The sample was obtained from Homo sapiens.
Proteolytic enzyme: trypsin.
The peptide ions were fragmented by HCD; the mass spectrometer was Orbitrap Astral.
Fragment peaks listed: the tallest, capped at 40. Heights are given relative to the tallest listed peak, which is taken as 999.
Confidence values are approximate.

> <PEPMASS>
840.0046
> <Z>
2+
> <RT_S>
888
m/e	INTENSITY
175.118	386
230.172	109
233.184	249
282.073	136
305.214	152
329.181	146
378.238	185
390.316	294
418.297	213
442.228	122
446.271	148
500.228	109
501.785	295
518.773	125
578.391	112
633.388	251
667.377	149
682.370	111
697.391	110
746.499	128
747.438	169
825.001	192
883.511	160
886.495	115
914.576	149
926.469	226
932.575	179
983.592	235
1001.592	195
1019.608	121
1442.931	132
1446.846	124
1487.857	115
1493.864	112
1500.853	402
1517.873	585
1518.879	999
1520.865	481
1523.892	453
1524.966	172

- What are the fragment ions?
  175.118 is y1+ +R, 446.271 is y4+ +ASL, 747.438 is y7+ +SIT, 418.297 is b1+ +[+304.2071]-I, 633.388 is b3+ +SQ, 932.575 is b6+ +IVS, 1019.608 is b7+ +S, 914.576 is b6-H2O+, 1001.592 is b7-H2O+, 1487.857 is b12-NH3+, 329.181 is SQI internal, 305.214 is cleaved tag

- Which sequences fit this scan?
  [+304.2071]-ISQIVSSITASLR [very high]

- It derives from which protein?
  Tubulin alpha-1B chain (TUBA1B, P68363), residues 231 to 243; number of other genes with the same peptide: 4.

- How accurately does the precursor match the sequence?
  The deviation from the calculated m/z of 840.0048 is -0.2 ppm.